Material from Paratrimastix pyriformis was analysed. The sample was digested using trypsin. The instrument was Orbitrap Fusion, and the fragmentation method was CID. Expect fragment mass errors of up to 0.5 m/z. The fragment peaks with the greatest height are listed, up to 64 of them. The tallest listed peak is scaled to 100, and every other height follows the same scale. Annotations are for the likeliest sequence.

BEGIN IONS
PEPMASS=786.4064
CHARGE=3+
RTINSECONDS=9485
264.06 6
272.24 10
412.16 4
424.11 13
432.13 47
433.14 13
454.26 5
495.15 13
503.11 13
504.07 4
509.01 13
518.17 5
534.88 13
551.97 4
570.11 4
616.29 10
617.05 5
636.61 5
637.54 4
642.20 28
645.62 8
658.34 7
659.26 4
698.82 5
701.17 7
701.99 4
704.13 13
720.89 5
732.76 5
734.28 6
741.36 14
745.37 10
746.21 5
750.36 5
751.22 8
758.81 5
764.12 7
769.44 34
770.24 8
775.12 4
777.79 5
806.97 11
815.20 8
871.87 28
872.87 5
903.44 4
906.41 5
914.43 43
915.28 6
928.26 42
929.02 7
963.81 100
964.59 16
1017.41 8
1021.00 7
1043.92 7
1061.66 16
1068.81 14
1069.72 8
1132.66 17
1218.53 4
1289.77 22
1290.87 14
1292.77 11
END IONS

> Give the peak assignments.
[(272.24, "y2 +PR"), (432.13, "y3 +C[+57.0215]"), (503.11, "y4 +A"), (616.29, "y5 +L"), (745.37, "y6 +E"), (1068.81, "y9 +PIL"), (534.88, "y9 2+"), (701.17, "b4"), (903.44, "b6 +SD"), (509.01, "b7 2+ +L"), (1218.53, "b9 +SD"), (1289.77, "b10 +A"), (645.62, "b10 2+"), (750.36, "b12 2+ +PI"), (806.97, "b13 2+ +L"), (871.87, "b14 2+ +E"), (928.26, "b15 2+ +L"), (963.81, "b16 2+ +A"), (741.36, "b12-H2O 2+"), (433.14, "y3 13C"), (504.07, "y4 13C"), (701.99, "b4 13C"), (746.21, "y6 13C"), (1069.72, "y9 13C"), (1290.87, "b10 13C")]

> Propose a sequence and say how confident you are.
[+229.1629]-VEGWSDLSDAPILELAC[+57.0215]PR
Certainty: 99%

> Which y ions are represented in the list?
y2, y3, y4, y5, y6 and y9.